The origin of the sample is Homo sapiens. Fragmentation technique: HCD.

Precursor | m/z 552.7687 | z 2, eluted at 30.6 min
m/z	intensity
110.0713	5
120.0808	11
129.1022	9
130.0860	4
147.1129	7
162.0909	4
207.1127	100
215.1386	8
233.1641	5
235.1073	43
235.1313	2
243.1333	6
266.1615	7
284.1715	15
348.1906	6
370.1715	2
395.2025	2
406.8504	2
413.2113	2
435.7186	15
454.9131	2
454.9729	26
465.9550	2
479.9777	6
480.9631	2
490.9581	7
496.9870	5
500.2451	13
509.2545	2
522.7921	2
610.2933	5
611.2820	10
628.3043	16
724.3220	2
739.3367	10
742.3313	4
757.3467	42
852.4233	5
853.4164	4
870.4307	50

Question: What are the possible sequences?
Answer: SFLEQSEHK
Assignment confidence: 0.99

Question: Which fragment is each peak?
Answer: 110.0713 (imm(H)), 120.0808 (imm(F)), 129.1022 (y1-H2O+), 130.0860 (y1-NH3+), 147.1129 (y1+), 207.1127 (a2+), 215.1386 (internal LE-CO), 235.1073 (b2+), 243.1333 (internal LE), 266.1615 (y2-H2O+), 284.1715 (y2+), 348.1906 (b3+), 370.1715 (y6-H2O++), 395.2025 (y3-H2O+), 413.2113 (y3+), 435.7186 (y7++), 500.2451 (y4+), 509.2545 (y8++), 610.2933 (y5-H2O+), 611.2820 (y5-NH3+), 628.3043 (y5+), 739.3367 (y6-H2O+), 757.3467 (y6+), 852.4233 (y7-H2O+), 870.4307 (y7+)

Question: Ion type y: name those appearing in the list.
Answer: y1, y2, y3, y4, y5, y6, y7 and y8.

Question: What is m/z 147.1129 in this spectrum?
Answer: The peak at m/z 147.1129 belongs to y1+, i.e. the last residue (K), charge 1+.

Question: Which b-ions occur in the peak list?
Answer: b2 and b3.